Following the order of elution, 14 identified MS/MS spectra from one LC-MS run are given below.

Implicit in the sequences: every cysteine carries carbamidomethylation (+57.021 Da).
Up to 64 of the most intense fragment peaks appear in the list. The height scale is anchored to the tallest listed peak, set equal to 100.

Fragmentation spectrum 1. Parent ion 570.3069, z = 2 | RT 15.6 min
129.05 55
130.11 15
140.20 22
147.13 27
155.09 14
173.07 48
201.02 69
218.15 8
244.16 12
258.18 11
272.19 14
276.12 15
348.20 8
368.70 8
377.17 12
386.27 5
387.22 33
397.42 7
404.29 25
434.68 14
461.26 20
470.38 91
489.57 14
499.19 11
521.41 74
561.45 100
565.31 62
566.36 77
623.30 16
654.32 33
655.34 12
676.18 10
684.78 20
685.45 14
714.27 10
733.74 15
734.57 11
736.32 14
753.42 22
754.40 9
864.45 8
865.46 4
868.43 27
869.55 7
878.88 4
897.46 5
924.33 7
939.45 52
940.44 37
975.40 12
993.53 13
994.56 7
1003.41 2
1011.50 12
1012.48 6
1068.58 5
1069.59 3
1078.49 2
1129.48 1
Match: AEADVHLKEK
Posterior probability: 99%
Also possible: none in contention
Species: Mus musculus
Precursor neutral mass: 1138.599 Da
Assignments:
- y1, 147.13
- y2, 276.12
- y3, 404.29
- y5, 654.32
- y6, 753.42
- y6^2, 377.17
- y7, 868.43
- y7^2, 434.68
- y8, 939.45
- y8^2, 470.38
- y9, 1068.58
- b2, 201.02
- b3, 272.19
- b4, 387.22
- b6, 623.30
- b7, 736.32
- b8, 864.45
- b9, 993.53
- y1-H2O, 129.05
- y2-H2O, 258.18
- y3-H2O, 386.27
- y8-H2O^2, 461.26
- b9-H2O, 975.40
- a2, 173.07
- a3, 244.16
- prec-H2O^2, 561.45
- y5+i, 655.34
- y6+i, 754.40
- b8+i, 865.46
- y7+i, 869.55
- y8+i, 940.44
- b9+i, 994.56
- y9+i, 1069.59

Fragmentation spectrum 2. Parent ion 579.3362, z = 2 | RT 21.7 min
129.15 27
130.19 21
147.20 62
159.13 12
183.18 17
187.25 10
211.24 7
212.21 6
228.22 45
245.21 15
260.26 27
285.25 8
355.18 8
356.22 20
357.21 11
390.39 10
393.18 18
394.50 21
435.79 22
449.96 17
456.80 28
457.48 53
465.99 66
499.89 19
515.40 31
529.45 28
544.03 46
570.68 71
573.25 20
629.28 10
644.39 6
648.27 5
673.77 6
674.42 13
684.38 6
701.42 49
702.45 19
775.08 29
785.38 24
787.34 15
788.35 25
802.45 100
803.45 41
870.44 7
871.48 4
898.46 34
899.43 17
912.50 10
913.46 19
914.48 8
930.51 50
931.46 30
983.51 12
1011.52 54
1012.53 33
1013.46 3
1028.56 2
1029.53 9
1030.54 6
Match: AGVQTGDRIIK
Posterior probability: 99%
Also possible: none in contention
Species: Mus musculus
Precursor neutral mass: 1156.658 Da
Assignments:
- y1, 147.20
- y2, 260.26
- y4, 529.45
- y5, 644.39
- y6, 701.42
- y7, 802.45
- y8, 930.51
- y8^2, 465.99
- y9, 1029.53
- y9^2, 515.40
- y10^2, 544.03
- b2, 129.15
- b3, 228.22
- b4, 356.22
- b5, 457.48
- b7, 629.28
- b8, 785.38
- b9, 898.46
- b9^2, 449.96
- b10, 1011.52
- y3-H2O, 355.18
- y6-NH3, 684.38
- y8-H2O, 912.50
- y8-NH3, 913.46
- b3-NH3, 211.24
- a9, 870.44
- prec-H2O^2, 570.68
- y6+i, 702.45
- y7+i, 803.45
- b9+i, 899.43
- y8-NH3+i, 914.48
- y8+i, 931.46
- b10+i, 1012.53
- y9+i, 1030.54

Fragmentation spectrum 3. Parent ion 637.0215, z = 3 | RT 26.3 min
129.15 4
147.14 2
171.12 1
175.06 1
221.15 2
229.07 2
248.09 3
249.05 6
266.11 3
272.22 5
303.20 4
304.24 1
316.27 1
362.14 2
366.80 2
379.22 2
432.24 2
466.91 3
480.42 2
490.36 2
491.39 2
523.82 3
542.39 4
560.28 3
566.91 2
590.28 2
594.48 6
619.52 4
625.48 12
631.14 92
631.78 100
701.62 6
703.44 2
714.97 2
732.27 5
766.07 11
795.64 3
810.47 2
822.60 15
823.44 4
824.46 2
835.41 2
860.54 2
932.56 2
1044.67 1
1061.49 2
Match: QHIEVLKESLTAKEQR
Posterior probability: 99%
Also possible: none in contention
Precursor neutral mass: 1908.043 Da
Assignments:
- y2, 303.20
- y4, 560.28
- y6, 732.27
- y6^2, 366.80
- y8, 932.56
- y8^2, 466.91
- y12^2, 701.62
- y13^2, 766.07
- y14^2, 822.60
- y15^3, 594.48
- b2, 266.11
- y4-H2O, 542.39
- b2-H2O, 248.09
- b2-NH3, 249.05
- b5-NH3, 590.28
- b6-NH3, 703.44
- b9-H2O^2, 523.82

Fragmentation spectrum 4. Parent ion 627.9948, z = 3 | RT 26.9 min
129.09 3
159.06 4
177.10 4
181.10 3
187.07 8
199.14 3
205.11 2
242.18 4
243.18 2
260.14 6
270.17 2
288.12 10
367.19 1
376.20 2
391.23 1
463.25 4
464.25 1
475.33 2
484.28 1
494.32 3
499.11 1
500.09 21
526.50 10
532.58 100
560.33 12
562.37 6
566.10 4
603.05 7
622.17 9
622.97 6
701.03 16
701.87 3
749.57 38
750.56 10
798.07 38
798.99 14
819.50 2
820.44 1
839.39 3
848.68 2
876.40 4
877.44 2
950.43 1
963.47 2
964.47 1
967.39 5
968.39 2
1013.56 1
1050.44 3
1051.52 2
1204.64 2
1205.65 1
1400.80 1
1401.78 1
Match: DATPPPVPAERPSYKEK
Posterior probability: 90%
Also possible: none in contention
Species: Mus musculus
Precursor neutral mass: 1880.963 Da
Assignments:
- y10, 1204.64
- y10^2, 603.05
- y12, 1400.80
- y12^2, 701.03
- y13^2, 749.57
- y13^3, 500.09
- y14^2, 798.07
- y14^3, 532.58
- b2, 187.07
- b3, 288.12
- y1-H2O, 129.09
- y14-H2O^3, 526.50
- y15-H2O^2, 839.39
- a2, 159.06
- a3, 260.14
- y15-H2O^3 or y15-NH3^3, 560.33
- prec-H2O^3, 622.17
- y10+i, 1205.65
- y12+i, 1401.78

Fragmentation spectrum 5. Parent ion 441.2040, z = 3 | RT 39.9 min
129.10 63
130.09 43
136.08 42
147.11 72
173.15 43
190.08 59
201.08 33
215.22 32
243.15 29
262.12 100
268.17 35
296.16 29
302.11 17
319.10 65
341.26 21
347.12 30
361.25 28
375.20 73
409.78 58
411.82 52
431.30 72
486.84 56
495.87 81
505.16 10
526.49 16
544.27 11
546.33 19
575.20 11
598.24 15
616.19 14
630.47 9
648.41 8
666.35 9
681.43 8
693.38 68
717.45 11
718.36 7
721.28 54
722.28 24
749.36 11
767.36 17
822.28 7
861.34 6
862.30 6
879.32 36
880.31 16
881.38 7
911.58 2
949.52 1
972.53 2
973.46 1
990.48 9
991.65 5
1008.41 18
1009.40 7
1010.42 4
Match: EMAQRMDQANK
Posterior probability: 90%
Also possible: none in contention
Species: Mus musculus
Precursor neutral mass: 1320.590 Da
Assignments:
- y1, 147.11
- y5, 575.20
- b5, 616.19
- y1-H2O, 129.10
- b5-H2O, 598.24
- y2-H2O or b2-H2O, 243.15
- b8-H2O^2 or y8-H2O^2, 486.84
- y8^2 or b8^2, 495.87
- y8 or b8, 990.48

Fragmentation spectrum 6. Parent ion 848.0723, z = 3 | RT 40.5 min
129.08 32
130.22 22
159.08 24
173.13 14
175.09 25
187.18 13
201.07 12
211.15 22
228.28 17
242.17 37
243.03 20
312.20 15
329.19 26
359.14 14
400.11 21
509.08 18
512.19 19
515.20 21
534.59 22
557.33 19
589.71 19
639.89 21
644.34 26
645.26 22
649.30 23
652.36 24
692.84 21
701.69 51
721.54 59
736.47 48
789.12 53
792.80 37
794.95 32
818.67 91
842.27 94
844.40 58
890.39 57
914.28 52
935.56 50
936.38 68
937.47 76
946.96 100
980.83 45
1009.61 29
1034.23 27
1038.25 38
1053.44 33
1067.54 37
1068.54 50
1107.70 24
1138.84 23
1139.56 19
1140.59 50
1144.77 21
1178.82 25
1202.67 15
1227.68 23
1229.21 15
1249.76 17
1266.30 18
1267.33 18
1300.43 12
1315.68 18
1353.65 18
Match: SVGSHTTRDSSSLSSYTSGVLEER
Posterior probability: 90%
Also possible: none in contention
Species: Mus musculus
Precursor neutral mass: 2541.195 Da
Assignments:
- y1, 175.09
- y7, 789.12
- y8, 890.39
- y9, 1053.44
- y10, 1140.59
- y11, 1227.68
- y19^2, 1038.25
- y22^2, 1178.82
- b2, 187.18
- b12, 1202.67
- b13, 1315.68
- b14^2, 701.69
- b7-H2O, 652.36
- b13-H2O^2, 649.30
- b15-H2O^2, 736.47
- a2, 159.08
- prec-H2O^3, 842.27

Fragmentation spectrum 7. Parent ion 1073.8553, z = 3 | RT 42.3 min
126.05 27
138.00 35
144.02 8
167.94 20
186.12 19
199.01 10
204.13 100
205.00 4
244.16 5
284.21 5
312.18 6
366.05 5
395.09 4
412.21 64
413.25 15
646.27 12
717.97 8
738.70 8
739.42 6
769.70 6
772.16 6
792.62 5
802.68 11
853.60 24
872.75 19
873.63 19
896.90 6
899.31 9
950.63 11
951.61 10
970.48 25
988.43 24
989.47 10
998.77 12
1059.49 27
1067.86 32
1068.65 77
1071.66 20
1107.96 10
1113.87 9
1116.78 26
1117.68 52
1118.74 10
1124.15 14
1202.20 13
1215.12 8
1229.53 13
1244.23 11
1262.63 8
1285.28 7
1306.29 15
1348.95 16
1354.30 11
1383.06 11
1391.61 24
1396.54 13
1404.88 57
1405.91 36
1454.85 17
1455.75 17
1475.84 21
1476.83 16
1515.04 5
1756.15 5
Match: TPLPTVNERDTENHTSVDGYTETHIPPAK
Posterior probability: 90%
Also possible: none in contention
Species: Mus musculus
Precursor neutral mass: 3218.544 Da
Assignments:
- y4, 412.21
- y18^2, 998.77
- y23^2, 1306.29
- y26^2, 1454.85
- y26^3, 970.48
- b2, 199.01
- b3, 312.18
- b14^2, 802.68
- b16^2, 896.90
- b20^2, 1113.87
- b22^2, 1229.53
- b24^3, 899.31
- b25^2, 1404.88
- y4-NH3, 395.09
- a3, 284.21
- b15^2 or b23^3, 853.60
- prec-H2O^3, 1067.86
- y4+i, 413.25

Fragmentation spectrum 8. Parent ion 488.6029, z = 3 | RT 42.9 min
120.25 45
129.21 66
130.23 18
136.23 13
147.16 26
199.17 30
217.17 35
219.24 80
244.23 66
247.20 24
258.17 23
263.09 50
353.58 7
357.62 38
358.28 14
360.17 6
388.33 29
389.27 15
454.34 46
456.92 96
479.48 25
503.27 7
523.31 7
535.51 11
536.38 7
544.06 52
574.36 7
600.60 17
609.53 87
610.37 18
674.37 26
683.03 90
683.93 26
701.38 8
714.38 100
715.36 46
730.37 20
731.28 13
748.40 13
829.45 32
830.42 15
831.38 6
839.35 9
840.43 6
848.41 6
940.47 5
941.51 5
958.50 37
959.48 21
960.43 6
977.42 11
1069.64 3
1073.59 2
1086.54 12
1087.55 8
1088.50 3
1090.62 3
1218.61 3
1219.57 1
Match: VFMKEVNEVIQK
Posterior probability: 99%
Also possible: none in contention
Species: Mus musculus
Precursor neutral mass: 1462.787 Da
Assignments:
- y1, 147.16
- y3, 388.33
- y4^2, 244.23
- y6, 730.37
- y7, 829.45
- y8, 958.50
- y9, 1086.54
- y9^2, 544.06
- y10^2, 609.53
- y11^2, 683.03
- b2, 247.20
- b7, 848.41
- b8, 977.42
- y1-H2O, 129.21
- y2-NH3, 258.17
- y8-H2O, 940.47
- y8-NH3, 941.51
- y9-NH3, 1069.64
- y10-H2O^2, 600.60
- b3-H2O, 360.17
- a2, 219.24
- immonium F, 120.25
- y7+i, 830.42
- y8+i, 959.48
- y9+i, 1087.55

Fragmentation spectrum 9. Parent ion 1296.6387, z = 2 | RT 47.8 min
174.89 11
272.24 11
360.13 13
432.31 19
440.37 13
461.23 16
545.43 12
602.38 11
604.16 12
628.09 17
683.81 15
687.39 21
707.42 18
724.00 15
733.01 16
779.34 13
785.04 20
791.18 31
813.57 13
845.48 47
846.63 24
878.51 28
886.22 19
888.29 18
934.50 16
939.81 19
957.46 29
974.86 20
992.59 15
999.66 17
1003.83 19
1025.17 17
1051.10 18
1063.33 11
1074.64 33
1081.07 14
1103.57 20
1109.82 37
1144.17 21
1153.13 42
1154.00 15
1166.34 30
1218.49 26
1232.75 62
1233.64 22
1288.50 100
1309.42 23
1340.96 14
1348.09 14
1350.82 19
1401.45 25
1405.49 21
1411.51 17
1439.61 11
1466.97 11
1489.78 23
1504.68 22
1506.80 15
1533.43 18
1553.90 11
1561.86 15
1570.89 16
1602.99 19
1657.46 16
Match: STVSGLTSGSGGLGNVDEEPTSVTGRK
Posterior probability: 90%
Also possible: none in contention
Species: Mus musculus
Precursor neutral mass: 2591.263 Da
Assignments:
- y3, 360.13
- y4, 461.23
- y8, 845.48
- y10, 1103.57
- y11, 1218.49
- y22^2, 1081.07
- y23^2, 1109.82
- y24^2, 1153.13
- b5, 432.31
- b6, 545.43
- b11, 934.50
- b17, 1489.78
- y9-NH3, 957.46
- prec-NH3^2, 1288.50
- y8+i, 846.63

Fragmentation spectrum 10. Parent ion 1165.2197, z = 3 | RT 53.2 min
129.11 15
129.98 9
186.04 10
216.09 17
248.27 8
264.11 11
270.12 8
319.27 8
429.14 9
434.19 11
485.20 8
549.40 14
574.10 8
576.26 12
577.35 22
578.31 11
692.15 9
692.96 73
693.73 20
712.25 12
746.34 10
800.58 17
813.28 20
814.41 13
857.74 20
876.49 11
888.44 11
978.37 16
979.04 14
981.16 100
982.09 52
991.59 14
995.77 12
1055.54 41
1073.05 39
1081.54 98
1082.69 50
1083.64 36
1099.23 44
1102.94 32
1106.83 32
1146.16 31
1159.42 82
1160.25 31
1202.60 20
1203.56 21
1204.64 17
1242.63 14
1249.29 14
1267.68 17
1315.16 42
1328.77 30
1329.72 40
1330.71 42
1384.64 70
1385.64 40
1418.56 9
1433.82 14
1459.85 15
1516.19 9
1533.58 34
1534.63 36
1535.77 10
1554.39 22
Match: LSSVSSHDSGFVSQDPTYSKPPSPMPSDITSQK
Posterior probability: 90%
Also possible: none in contention
Species: Mus musculus
Precursor neutral mass: 3492.637 Da
Assignments:
- y5, 576.26
- y13, 1384.64
- y15^2, 800.58
- y18^2, 981.16
- y20^2, 1102.94
- y21^2, 1146.16
- y29^2, 1554.39
- b8, 813.28
- b12, 1203.56
- b14, 1418.56
- b15, 1533.58
- b19^2, 991.59
- b20^2, 1055.54
- b28^2, 1459.85
- b29^2, 1516.19
- y1-H2O, 129.11
- b3-H2O, 270.12
- y19^3 or y13^2, 692.96
- prec-H2O^3, 1159.42
- b8+i, 814.41
- b12+i, 1204.64
- y13+i, 1385.64
- b15+i, 1534.63

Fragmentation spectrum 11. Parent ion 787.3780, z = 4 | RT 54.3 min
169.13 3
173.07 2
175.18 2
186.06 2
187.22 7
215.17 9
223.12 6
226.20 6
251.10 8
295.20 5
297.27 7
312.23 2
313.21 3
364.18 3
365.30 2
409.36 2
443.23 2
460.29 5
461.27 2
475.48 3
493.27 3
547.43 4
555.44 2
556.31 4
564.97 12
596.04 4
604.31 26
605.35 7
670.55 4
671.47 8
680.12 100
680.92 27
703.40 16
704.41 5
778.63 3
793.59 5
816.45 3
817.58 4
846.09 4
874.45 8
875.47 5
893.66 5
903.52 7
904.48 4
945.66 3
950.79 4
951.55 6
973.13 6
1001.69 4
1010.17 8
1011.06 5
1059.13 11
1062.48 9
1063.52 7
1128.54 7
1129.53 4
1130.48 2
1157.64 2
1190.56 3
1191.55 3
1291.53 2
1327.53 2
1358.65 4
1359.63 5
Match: SYLEEAPERSEGVQDAQEPQSLVGSPSTR
Posterior probability: 99%
Also possible: none in contention
Species: Mus musculus
Precursor neutral mass: 3145.483 Da
Assignments:
- y1, 175.18
- y4, 460.29
- y5, 547.43
- y6, 604.31
- y7, 703.40
- y8, 816.45
- y9, 903.52
- y11, 1128.54
- y11^2, 564.97
- b2, 251.10
- b3, 364.18
- b4, 493.27
- b11, 1291.53
- b15^2, 846.09
- b17^2, 945.66
- b18^2, 1010.17
- a2, 223.12
- y6+i, 605.35
- y7+i, 704.41
- y9+i, 904.48
- y11+i, 1129.53

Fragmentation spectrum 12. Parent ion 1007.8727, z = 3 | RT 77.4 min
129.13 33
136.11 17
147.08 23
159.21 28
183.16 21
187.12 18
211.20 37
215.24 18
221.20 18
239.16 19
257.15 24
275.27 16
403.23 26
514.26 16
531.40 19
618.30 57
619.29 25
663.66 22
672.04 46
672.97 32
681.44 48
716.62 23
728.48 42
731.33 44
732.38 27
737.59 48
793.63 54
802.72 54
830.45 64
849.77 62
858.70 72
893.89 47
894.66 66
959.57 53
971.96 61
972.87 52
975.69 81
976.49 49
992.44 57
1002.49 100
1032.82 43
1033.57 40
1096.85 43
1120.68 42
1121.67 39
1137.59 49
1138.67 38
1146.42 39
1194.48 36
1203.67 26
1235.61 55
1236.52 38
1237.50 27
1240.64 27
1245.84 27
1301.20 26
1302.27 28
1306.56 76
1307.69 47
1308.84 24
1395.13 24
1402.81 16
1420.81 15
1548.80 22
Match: QKHPEKEIEQLIELANYQVLSQQQK
Posterior probability: 99%
Also possible: none in contention
Precursor neutral mass: 3020.596 Da
Assignments:
- y1, 147.08
- y2, 275.27
- y3, 403.23
- y4, 531.40
- y5, 618.30
- y6, 731.33
- y7, 830.45
- y10, 1235.61
- y11, 1306.56
- y13, 1548.80
- y19^2, 1137.59
- b2, 257.15
- b12^2, 737.59
- b14^2, 858.70
- b15^2, 893.89
- b17^2, 1032.82
- b18^2, 1096.85
- b19^2, 1146.42
- y4-NH3, 514.26
- b2-H2O, 239.16
- b12-H2O^2, 728.48
- b22-H2O^2, 1301.20
- b2^2 or y1-H2O, 129.13
- immonium Y, 136.11
- y5+i, 619.29
- y6+i, 732.38
- y10+i, 1236.52
- y11+i, 1307.69

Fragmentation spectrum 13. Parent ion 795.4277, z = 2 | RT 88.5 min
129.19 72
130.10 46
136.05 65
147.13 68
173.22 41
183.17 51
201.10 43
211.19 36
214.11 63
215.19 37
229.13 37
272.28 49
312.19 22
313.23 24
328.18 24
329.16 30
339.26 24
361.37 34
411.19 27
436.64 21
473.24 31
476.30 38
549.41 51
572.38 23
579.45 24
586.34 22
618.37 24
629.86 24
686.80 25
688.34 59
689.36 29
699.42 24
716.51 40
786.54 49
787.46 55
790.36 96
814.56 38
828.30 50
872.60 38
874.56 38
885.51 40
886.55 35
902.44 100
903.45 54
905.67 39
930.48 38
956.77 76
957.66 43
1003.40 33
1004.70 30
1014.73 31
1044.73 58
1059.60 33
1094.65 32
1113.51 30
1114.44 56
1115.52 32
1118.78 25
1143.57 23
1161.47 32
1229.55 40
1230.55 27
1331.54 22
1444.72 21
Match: RLWFLWPDDTLK
Posterior probability: 90%
Also possible: none in contention
Species: Mus musculus
Precursor neutral mass: 1588.841 Da
Assignments:
- y1, 147.13
- y4, 476.30
- y6, 688.34
- y7, 874.56
- b5, 716.51
- b6, 902.44
- b8, 1114.44
- b9, 1229.55
- b4-NH3, 586.34
- b5-NH3, 699.42
- a1 or y1-H2O, 129.19
- prec-H2O^2, 786.54
- y6+i, 689.36
- b6+i, 903.45
- b8+i, 1115.52
- b9+i, 1230.55

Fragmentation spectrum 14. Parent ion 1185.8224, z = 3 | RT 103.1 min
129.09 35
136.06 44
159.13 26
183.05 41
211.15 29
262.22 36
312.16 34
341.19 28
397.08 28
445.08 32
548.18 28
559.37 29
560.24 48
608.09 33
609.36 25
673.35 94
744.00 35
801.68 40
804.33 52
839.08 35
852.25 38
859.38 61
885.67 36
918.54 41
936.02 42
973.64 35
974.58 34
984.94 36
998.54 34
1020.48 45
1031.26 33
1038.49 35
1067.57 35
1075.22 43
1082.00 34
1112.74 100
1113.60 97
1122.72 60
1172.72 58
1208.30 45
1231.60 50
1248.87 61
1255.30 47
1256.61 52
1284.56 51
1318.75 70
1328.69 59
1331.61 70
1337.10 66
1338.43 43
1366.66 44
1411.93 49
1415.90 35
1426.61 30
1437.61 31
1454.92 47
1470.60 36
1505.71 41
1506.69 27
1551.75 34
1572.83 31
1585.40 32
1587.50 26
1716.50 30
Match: YDVDDPFSVEEGFSYATEGESQEDWGGPAEDK
Posterior probability: 90%
Also possible: none in contention
Species: Mus musculus
Precursor neutral mass: 3554.445 Da
Assignments:
- y2, 262.22
- y5, 559.37
- y7, 673.35
- y8, 859.38
- y11, 1231.60
- y12, 1318.75
- y18^2, 984.94
- b5, 608.09
- b7, 852.25
- b9, 1038.49
- b14, 1587.50
- b26^2, 1470.60
- y1-H2O, 129.09
- immonium Y, 136.06
- immonium W, 159.13

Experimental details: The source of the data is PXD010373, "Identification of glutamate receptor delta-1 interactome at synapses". The sample material stems from Mus musculus. Protein digestion was performed with trypsin. Which instrument and fragmentation? Orbitrap Fusion Lumos and HCD. Low-resolution MS/MS; allow 0.5 m/z on fragment masses.